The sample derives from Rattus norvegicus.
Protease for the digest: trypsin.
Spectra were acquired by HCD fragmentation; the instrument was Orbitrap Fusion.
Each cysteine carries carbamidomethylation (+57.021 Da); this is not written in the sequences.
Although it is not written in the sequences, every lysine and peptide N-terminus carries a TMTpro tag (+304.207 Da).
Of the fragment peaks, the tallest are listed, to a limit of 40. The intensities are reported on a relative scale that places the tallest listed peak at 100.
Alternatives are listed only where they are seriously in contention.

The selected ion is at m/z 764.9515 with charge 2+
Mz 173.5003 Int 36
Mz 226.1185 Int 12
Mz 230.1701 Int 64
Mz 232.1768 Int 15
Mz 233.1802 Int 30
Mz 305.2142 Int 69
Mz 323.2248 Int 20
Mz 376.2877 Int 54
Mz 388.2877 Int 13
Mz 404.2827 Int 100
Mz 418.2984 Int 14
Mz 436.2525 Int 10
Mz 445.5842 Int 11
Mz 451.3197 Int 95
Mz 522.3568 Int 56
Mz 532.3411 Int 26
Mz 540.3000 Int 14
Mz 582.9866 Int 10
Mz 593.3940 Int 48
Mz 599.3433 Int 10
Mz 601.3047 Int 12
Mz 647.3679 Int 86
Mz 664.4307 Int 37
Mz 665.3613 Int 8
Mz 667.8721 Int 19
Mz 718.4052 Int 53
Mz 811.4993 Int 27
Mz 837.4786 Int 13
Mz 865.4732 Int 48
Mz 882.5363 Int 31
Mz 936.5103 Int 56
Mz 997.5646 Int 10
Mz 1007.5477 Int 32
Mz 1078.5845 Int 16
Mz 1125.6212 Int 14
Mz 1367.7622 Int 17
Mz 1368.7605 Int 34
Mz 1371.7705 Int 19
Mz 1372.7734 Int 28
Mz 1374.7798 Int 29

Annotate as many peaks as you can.
- 451.3197: y1 +K
- 522.3568: y2 +A
- 593.3940: y3 +A
- 664.4307: y4 +A
- 811.4993: y5 +F
- 882.5363: y6 +A
- 997.5646: y7 +D
- 1125.6212: y8 +Q
- 404.2827: b1 +V
- 532.3411: b2 +Q
- 647.3679: b3 +D
- 718.4052: b4 +A
- 865.4732: b5 +F
- 936.5103: b6 +A
- 1007.5477: b7 +A
- 1078.5845: b8 +A
- 376.2877: a1
- 837.4786: a5
- 305.2142: tag ion

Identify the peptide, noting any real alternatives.
1. VQDAFAAAK	secure, 99%

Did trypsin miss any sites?
Zero.